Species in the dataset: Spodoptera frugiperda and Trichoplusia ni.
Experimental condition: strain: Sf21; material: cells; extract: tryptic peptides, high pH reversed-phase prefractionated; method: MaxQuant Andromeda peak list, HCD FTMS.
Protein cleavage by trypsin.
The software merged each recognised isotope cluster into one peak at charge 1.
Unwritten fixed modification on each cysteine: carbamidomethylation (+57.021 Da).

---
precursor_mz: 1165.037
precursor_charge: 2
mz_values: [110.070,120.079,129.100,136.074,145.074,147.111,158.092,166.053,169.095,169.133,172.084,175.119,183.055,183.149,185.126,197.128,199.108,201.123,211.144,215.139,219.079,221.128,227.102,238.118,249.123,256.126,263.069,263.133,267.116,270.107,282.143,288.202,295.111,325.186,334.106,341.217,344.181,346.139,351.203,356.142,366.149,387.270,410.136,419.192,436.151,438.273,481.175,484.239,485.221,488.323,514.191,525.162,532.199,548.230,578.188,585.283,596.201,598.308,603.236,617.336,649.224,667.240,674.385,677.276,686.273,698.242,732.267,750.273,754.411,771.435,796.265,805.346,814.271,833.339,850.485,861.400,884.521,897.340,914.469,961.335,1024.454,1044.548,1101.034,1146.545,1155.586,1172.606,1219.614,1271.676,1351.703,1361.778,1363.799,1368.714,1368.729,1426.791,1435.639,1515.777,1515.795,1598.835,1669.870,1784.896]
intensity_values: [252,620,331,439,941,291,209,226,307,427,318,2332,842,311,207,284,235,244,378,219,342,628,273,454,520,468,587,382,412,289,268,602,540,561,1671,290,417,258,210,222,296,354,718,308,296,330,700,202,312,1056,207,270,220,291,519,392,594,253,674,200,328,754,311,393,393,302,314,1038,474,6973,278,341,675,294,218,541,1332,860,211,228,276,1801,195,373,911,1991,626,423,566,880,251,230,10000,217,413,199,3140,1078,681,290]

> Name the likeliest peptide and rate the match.
ADM[Oxidation]FDAM[Oxidation]FPVQCLPGETVIR
ID confidence: confident
Other contenders: n/a

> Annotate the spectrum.
F immonium = 120.079; y1-NH3 = 158.092; internal-PV-CO = 169.133; y1 = 175.119; internal-LP-CO = 183.149; internal-PV = 197.128; internal-TV = 201.123; internal-LP = 211.144; internal-AM[Oxidation] = 219.079; internal-DM[Oxidation] = 263.069; internal-M[Oxidation]F-CO = 267.116; b3-CH4SO = 270.107; y2 = 288.202; internal-M[Oxidation]F = 295.111; internal-PVQ = 325.186; b3 = 334.106; internal-AM[Oxidation]F = 366.149; y3 = 387.270; internal-DM[Oxidation]F = 410.136; b4 = 481.175; internal-PGETV = 484.239; y4 = 488.323; internal-DM[Oxidation]FD = 525.162; b5-CH4SO = 532.199; b5-H2O = 578.188; b5 = 596.201; b6-CH4SO = 603.236; b6-H2O = 649.224; b6 = 667.240; y6 = 674.385; b7-CH4SO = 750.273; y7-NH3 = 754.411; y7 = 771.435; b7-H2O = 796.265; b7 = 814.271; y8 = 884.521; b8-CH4SO = 897.340; b8 = 961.335; y9 = 1044.548; y10-NH3 = 1155.586; y10 = 1172.606; y11 = 1271.676; y12-NH3 = 1351.703; y12 = 1368.729; y13 = 1515.795; y14-CH4SO = 1598.835; y15-CH4SO = 1669.870; y16-CH4SO = 1784.896